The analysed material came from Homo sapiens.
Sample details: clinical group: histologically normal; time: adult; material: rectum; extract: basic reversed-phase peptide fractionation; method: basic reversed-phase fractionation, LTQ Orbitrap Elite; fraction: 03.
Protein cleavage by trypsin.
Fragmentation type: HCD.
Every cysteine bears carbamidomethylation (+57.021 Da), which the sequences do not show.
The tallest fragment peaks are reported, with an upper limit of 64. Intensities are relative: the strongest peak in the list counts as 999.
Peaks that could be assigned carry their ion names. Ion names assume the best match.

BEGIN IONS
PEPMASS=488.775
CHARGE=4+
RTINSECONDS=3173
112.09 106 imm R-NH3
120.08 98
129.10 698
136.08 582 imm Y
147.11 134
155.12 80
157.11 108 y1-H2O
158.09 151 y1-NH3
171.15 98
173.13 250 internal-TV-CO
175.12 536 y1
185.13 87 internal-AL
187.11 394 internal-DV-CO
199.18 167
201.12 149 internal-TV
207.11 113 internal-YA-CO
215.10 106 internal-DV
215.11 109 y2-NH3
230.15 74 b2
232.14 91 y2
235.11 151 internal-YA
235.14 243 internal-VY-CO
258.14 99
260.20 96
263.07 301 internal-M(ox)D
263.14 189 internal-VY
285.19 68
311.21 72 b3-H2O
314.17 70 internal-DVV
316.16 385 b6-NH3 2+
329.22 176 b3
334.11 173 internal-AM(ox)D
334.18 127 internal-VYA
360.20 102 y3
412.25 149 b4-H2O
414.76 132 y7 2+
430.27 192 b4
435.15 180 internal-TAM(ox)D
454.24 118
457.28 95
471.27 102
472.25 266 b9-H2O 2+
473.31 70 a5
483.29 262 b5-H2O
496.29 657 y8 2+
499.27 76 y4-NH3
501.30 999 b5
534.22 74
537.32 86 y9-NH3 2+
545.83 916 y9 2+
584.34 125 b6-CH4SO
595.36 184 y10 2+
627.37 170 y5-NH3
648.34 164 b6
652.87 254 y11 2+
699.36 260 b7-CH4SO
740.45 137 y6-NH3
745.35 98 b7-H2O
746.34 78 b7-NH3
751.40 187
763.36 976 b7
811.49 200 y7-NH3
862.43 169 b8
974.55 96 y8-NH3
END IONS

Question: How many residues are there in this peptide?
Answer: 17 residues.

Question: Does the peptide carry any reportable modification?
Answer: Yes - oxidation on M6.

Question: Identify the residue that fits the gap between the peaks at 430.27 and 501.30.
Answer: The observed gap, 71.03, agrees with the residue mass of alanine (A), 71.04.

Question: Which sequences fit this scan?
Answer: KTVTAM(ox)DVVYALKRQGR [99%]

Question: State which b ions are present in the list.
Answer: b2, b3, b4, b5, b6, b7 and b8.

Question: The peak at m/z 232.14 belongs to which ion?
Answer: Ion: y2. m/z: 232.14. Corresponds to the last 2 residues (GR), charge 1+.

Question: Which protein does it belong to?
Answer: Histone H4 (H4C1, P62805), residues 80 to 96.